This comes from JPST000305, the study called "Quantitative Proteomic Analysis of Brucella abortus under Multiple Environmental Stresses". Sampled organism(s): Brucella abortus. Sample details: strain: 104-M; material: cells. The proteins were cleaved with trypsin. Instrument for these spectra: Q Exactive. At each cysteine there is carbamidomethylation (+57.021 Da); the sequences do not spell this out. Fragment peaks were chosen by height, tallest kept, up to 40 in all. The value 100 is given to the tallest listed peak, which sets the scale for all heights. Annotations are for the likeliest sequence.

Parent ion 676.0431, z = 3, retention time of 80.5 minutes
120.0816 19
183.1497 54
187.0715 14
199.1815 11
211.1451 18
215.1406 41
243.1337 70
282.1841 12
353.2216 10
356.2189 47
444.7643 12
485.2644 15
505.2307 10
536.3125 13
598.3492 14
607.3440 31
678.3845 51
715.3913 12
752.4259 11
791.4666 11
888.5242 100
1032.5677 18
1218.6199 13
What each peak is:
y(4)	536.3125
y(5) +A	607.3440
y(6) +A	678.3845
y(7) +I	791.4666
y(8) +P	888.5242
y(8)^2	444.7643
y(10) +GS	1032.5677
y(12) +GE	1218.6199
b(2) +IE	243.1337
b(3) +L	356.2189
b(5) +LE	598.3492
a(2)	215.1406
PL-CO internal	183.1497
GE internal	187.0715
PL internal	211.1451
PIA internal	282.1841
PIAA internal	353.2216
ELLE internal	485.2644
immonium F	120.0816
Peptide call: IELLEPLGEGSPIAAFLEK
Conf.: near certain
Modified residues: none | Elemental formula: C94H152N20O29 | Monoisotopic mass: 2025.1034 Da | Precursor error: +2.0 ppm | Intensity explained: 93% | Bond coverage: 10 of 18 | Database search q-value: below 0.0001 | Protein: methylmalonyl-CoA epimerase (BruAb1_0832, Q57DT5) | Position in protein: 53-71 | Taxon: Brucella abortus | Residues the ladder does not order: I1-E2, L4-E5, P6-L7, G8-E9, G10-S11, F16-K19